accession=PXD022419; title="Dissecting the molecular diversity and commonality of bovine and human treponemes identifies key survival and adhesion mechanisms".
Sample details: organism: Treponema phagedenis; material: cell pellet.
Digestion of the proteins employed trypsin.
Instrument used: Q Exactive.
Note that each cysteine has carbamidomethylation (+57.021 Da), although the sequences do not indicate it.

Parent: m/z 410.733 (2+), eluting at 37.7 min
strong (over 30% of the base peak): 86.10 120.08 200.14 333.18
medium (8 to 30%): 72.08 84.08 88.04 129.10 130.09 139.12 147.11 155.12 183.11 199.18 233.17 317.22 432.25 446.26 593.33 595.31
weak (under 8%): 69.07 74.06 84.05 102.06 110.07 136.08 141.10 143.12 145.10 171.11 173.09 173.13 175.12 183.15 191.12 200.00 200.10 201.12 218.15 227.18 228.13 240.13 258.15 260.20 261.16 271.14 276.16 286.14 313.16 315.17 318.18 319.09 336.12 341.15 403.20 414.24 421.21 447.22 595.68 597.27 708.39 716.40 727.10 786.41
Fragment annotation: 147.11: y1+ +K, 276.16: y2+ +E, 333.18: y3+ +G, 446.26: y4+ +I, 593.33: y5+ +F, 228.13: b2+ +NI, 129.10: y1-H2O+, 130.09: y1-NH3+, 258.15: y2-H2O+, 315.17: y3-H2O+, 200.14: a2+, 143.12: int(IG-CO), 171.11: int(IG), 233.17: int(IF-CO), 261.16: int(IF), 318.18: int(FIG), 447.22: int(FIGE), 84.05: imm(E-H2O), 84.08: imm(K-NH3), 86.10: imm(L/I), 102.06: imm(E), 120.08: imm(F)
Peptide candidates: {"NIFIGEK": "strong"}
Mods: none
Molecular formula: C38H61N9O11
Explained intensity: 65%
Cleavages seen: 5 of 6
Protein match: CpXC domain-containing protein (FUT82_12245, A0A0B7GRJ7)
Residues whose order the peaks leave open: N1-I2